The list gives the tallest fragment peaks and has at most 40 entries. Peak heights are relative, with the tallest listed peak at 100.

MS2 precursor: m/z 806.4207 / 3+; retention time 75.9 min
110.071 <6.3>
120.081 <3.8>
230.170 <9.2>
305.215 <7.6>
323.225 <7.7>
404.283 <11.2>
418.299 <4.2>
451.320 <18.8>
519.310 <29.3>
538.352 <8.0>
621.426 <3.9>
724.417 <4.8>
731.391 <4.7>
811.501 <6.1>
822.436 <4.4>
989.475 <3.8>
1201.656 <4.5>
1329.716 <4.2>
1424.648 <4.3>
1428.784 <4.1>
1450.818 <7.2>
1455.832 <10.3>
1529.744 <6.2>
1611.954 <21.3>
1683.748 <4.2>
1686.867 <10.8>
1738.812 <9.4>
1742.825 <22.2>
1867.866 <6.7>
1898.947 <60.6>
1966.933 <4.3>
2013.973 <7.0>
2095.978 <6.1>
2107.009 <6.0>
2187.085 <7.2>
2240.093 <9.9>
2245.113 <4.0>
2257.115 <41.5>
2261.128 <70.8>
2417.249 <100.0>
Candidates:
  (+304.21)-VDPDEEVQGEVC(+57.02)LAVK(+304.21) plus a sodium ion in place of a proton (+21.982 Da), site not determined: fairly confident, 90%
Source protein: RAS protein activator like 1 (Rasal1, D3ZHY9) | Neutral mass: 2416.240 Da
Marked peaks:
305.215	intact tag
404.283	b1
451.320	y1
519.310	b2
621.426	y3
731.391	b4
989.475	b6
1201.656	y8
1329.716	y9
1424.648	b10
1428.784	y10
1683.748	b12
1686.867	y12
1867.866	b14
1898.947	y14
1966.933	b15
2013.973	y15
2417.249	precursor

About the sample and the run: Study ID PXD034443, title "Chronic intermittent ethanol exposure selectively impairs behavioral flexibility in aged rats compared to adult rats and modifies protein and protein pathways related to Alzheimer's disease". The sample originates from Rattus norvegicus. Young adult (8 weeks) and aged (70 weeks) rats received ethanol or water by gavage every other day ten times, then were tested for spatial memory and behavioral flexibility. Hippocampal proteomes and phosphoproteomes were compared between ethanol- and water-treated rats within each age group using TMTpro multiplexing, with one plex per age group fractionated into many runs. Recorded for this sample: material: hippocampus; time: young adult (8 weeks old at start); tmt mix: ethanol gavage and water gavage rats; fraction: 14. Protein digestion was performed with trypsin. Recorded on Q Exactive HF.